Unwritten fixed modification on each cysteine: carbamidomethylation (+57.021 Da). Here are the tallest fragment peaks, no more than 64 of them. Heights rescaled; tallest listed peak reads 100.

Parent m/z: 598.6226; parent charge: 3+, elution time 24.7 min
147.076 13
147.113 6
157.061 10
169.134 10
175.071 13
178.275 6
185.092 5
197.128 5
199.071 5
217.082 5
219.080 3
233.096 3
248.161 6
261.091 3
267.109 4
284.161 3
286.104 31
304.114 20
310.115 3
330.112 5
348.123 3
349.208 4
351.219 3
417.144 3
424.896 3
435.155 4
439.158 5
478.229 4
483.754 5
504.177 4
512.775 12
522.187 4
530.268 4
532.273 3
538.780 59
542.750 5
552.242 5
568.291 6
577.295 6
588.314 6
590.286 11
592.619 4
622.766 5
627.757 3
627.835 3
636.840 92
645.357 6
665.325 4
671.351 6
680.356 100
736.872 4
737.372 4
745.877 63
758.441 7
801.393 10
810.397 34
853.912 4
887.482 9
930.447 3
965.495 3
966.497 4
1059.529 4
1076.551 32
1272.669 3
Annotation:
mz,ion
147.113,y1 +K
248.161,y2 +T
349.208,y3 +T
1076.551,y10
538.780,y10²⁺
588.314,y11²⁺ +V
1272.669,y12 +P
636.840,y12²⁺
680.356,y13²⁺ +S
745.877,y14²⁺ +M
810.397,y15²⁺ +E
853.912,y16²⁺ +S
175.071,b2 +SS
304.114,b3 +E
435.155,b4 +M
522.187,b5 +S
1059.529,y10-NH3
530.268,y10-NH3²⁺
627.835,y12-H2O²⁺
671.351,y13-H2O²⁺
736.872,y14-H2O²⁺
801.393,y15-H2O²⁺
157.061,b2-H2O
286.104,b3-H2O
417.144,b4-H2O
504.177,b5-H2O
542.750,b10-H2O²⁺
147.076,a2
592.619,precursor-H2O³⁺
169.134,internal PV-CO
185.092,internal SP
197.128,internal PV
199.071,internal SE-H2O
217.082,internal SE
219.080,internal MS
233.096,internal EM-CO
261.091,internal EM
284.161,internal SPV
330.112,internal SEM-H2O
348.123,internal SEM
737.372,y14-H2O²⁺ 13C
Top hit: SSEMSPVPMRSAGQTTK
Match probability: 99%
Chemical formula: C72H124N22O27S2
Theoretical neutral mass: 1792.8448 Da
Bond coverage: 10 of 16
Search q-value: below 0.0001
Organism: Homo sapiens
Order taken from the database: P8-Q14

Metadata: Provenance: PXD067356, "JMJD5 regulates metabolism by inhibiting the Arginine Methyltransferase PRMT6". The study's record names Homo sapiens and Mus musculus. Sample conditions: genotype: JMJD5 catalytically dead mutant. Digestion enzyme: trypsin. MS/MS on Orbitrap Fusion Lumos, fragmentation by HCD.